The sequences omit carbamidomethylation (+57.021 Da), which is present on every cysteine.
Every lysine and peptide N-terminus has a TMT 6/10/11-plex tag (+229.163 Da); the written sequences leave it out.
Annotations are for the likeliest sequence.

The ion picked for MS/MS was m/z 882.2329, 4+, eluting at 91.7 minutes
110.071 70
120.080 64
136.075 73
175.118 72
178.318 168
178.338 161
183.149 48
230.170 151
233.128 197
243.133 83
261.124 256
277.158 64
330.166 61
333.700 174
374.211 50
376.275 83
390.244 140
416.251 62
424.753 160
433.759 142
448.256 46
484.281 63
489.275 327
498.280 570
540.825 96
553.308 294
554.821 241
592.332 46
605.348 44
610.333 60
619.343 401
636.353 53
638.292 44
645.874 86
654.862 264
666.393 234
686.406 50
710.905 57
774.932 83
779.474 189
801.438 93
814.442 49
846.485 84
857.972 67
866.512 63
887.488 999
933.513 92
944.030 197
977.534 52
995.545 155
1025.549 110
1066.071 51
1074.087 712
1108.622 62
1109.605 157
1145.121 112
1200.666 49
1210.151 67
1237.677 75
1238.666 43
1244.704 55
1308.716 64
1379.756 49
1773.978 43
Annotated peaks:
- 110.071: imm. H
- 120.080: imm. F
- 136.075: imm. Y
- 175.118: y1
- 230.170: whole tag
- 233.128: PY-28 internal
- 243.133: EL internal
- 261.124: PY internal
- 277.158: b2^2
- 330.166: LSE internal
- 333.700: b3^2
- 390.244: b4^2
- 416.251: b1
- 424.753: b5-18^2
- 433.759: b5^2
- 489.275: y4
- 498.280: b6^2
- 553.308: b2
- 554.821: b7^2
- 610.333: b8-18^2
- 619.343: b8^2
- 636.353: y5
- 654.862: b9^2
- 666.393: b3
- 774.932: y11^2
- 779.474: b4
- 846.485: y7
- 866.512: b5
- 887.488: y13^2
- 933.513: y8
- 944.030: y14^2
- 977.534: b6-18
- 995.545: b6
- 1025.549: y15^2
- 1074.087: y16^2
- 1108.622: b7
- 1109.605: y17^2
- 1145.121: y18^2
- 1237.677: b8
- 1308.716: b9
- 1379.756: b10
- 1773.978: y13
Possible sequences:
1. WHLLSELEAAPYLPQEEKSPLFSVQR (confidence 0.99)
PTMs: only the fixed ones
Elemental formula: C158[13C]8H255N37[15N]2O45
Matched intensity: 83%
Protein: General transcription factor 3C polypeptide 2 (GTF3C2, Q8WUA4)
Residues: 337-362
Protein's organism: Homo sapiens
Residues whose order the peaks leave open: P14-Q15, E16-K18, P20-L21, S23-Q25

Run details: The sample comes from Homo sapiens. Recorded for this sample: material: cultured cells. For digestion, trypsin was used. MS instrument: Orbitrap Fusion Lumos | fragmentation: HCD.